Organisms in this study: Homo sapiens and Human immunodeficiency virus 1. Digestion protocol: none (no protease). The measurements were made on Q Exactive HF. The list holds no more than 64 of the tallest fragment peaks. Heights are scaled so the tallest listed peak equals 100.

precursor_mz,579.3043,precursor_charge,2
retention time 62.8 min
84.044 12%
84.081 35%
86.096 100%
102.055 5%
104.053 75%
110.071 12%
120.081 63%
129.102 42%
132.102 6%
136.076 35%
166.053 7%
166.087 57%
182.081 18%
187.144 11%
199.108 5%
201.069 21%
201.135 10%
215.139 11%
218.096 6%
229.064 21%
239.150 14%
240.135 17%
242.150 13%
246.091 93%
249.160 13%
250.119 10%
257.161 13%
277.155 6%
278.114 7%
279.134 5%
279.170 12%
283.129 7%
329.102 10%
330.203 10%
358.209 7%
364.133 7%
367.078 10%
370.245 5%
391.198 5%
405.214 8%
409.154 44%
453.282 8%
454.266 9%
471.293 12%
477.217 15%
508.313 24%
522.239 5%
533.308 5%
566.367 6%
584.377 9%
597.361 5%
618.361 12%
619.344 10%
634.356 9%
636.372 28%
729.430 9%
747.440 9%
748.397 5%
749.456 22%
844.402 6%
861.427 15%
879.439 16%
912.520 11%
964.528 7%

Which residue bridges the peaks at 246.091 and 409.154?
Gap of 163.063 observed, consistent with residue mass 163.063 for tyrosine (Y).

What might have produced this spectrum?
1. MNYIQKTLF (confidence 99%)

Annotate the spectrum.
86.096  L/I immonium
246.091  b2
104.053  M immonium
120.081  F immonium
166.087  y1
409.154  b3
136.076  Y immonium
84.081  K-17 immonium
636.372  y5
508.313  y4
749.456  y6
229.064  b2-17
879.439  b7
861.427  b7-18
242.150  internal-IQ
257.161  internal-QK
249.160  internal-YI-28
279.170  y2
84.044  Q-17 immonium
471.293  internal-IQKT
618.361  y5-18
912.520  y7
187.144  internal-TL-28
215.139  internal-TL
619.344  y5-17
250.119  internal-NY-28
405.214  internal-YIQ
358.209  internal-QKT
278.114  internal-NY
277.155  internal-YI
218.096  a2
533.308  internal-YIQK
370.245  internal-IQK
522.239  b4
391.198  internal-NYI

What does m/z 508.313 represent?
The signal at m/z 508.313 corresponds to y4, namely the last 4 residues (KTLF), charge 1+.

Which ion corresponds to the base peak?
The ion L/I immonium gives the peak at m/z 86.096; it corresponds to the immonium ion of leucine or isoleucine.

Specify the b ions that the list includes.
b2, b3, b4 and b7.